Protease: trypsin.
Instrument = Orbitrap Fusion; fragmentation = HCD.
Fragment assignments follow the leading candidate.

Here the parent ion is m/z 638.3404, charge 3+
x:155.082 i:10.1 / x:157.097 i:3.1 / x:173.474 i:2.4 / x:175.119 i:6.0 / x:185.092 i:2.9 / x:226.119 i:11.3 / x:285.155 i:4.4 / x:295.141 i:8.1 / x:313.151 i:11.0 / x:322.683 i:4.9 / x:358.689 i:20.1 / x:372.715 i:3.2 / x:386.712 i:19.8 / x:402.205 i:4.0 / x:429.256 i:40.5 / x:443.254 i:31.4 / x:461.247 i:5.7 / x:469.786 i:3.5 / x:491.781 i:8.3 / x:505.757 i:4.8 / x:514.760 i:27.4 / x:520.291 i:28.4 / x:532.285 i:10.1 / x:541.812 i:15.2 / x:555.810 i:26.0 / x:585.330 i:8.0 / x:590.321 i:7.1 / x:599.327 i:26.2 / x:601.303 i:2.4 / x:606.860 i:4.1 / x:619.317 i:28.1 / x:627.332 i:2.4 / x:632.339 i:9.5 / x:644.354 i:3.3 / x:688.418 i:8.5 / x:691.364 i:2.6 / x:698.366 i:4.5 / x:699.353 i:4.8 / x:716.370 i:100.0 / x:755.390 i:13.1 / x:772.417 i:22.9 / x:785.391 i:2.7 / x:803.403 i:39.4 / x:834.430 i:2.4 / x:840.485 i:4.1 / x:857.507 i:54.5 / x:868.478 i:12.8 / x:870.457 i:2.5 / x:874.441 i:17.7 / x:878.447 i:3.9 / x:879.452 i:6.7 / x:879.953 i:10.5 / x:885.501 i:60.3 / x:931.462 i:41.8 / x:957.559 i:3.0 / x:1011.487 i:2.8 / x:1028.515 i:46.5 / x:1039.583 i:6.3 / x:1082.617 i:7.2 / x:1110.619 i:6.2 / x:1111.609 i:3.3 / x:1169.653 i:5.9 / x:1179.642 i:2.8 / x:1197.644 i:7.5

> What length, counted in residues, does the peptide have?
17 amino acid residues.

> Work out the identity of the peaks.
  175.119 y1 +R
  461.247 y4 +TNA
  532.285 y5 +A
  619.317 y6 +S
  716.370 y7 +P
  358.689 y7 2+
  803.403 y8 +S
  402.205 y8 2+
  874.441 y9 +A
  931.462 y10 +G
  1028.515 y11 +P
  514.760 y11 2+
  644.354 b3 +[TMT6plex]-REE
  322.683 b3 2+
  772.417 b5 +AG
  386.712 b5 2+
  885.501 b6 +L
  443.254 b6 2+
  491.781 b7 2+ +P
  1039.583 b8 +G
  520.291 b8 2+
  1110.619 b9 +A
  555.810 b9 2+
  1197.644 b10 +S
  599.327 b10 2+
  691.364 b12 2+ +PS
  834.430 b15 2+ +ATN
  601.303 y6-H2O
  785.391 y8-H2O
  1011.487 y11-NH3
  505.757 y11-H2O 2+
  627.332 b3-NH3
  698.366 b4-NH3
  755.390 b5-NH3
  868.478 b6-NH3
  1179.642 b10-H2O
  590.321 b10-H2O 2+
  857.507 a6
  1082.617 a9
  1169.653 a10
  632.339 parent-H2O 3+
  155.082 internal PG
  157.097 internal SP-CO
  185.092 internal SP
  226.119 internal PGA
  313.151 internal PGAS

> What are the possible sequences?
[TMT6plex]-REEAGLPGASPSATNAR
Estimated probability: 0.99

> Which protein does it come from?
Fibrocystin-L (CHLRE_07g340450v5, A0A2K3DKH4), residues 4422 to 4438.

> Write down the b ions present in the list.
b3, b5, b6, b7, b8, b9, b10, b12 and b15.

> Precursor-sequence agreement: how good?
The m/z should be 638.3395 in theory, so the error is +1.5 ppm.